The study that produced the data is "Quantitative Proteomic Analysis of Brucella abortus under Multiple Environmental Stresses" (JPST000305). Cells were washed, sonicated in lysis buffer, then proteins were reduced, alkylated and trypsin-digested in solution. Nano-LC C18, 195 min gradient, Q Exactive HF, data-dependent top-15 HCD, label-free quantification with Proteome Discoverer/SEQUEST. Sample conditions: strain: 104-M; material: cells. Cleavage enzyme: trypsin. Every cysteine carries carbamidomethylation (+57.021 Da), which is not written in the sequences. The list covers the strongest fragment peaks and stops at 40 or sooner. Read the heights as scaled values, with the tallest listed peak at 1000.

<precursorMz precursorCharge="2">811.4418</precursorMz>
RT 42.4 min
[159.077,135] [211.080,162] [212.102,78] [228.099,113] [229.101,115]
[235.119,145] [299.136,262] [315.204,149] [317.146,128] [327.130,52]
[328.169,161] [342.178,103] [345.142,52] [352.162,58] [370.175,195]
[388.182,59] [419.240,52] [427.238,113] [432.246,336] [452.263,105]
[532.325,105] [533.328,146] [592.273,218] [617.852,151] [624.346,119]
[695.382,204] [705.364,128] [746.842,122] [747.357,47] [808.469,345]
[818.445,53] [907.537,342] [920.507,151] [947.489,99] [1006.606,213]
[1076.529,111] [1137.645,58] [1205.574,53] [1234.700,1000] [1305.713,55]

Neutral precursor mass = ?
Take the m/z, subtract 1.00728, multiply what remains by 2, and you get 1620.869 Da.

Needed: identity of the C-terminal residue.
Lysine, i.e. K.

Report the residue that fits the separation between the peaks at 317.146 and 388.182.
Here the gap is 71.036, a match for alanine (A) with its residue mass of 71.037.

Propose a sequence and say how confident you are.
ASGTAPMVVLATAHPAK
Est. probability: 99%
Other possibilities: none

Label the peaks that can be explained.
y3: 315.204
y4: 452.263
y6: 624.346
y7: 695.382
y8: 808.469
y9: 907.537
y10: 1006.606
y11: 1137.645
y12: 1234.700
y12^2: 617.852
b2: 159.077
b4: 317.146
b5: 388.182
b4-H2O: 299.136
b5-H2O: 370.175
int(PM): 229.101
int(HP): 235.119
int(PMV): 328.169
int(PMVV): 427.238

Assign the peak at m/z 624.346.
Peak m/z 624.346 -> y6: the last 6 residues (TAHPAK), charge 1+.

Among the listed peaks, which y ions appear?
y3, y4, y6, y7, y8, y9, y10, y11 and y12.

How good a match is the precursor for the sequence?
Theoretical m/z = 811.4402, thus error = +2.0 ppm.

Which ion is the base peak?
m/z 1234.700 is assigned as y12, that is, the last 12 residues (PMVVLATAHPAK), charge 1+.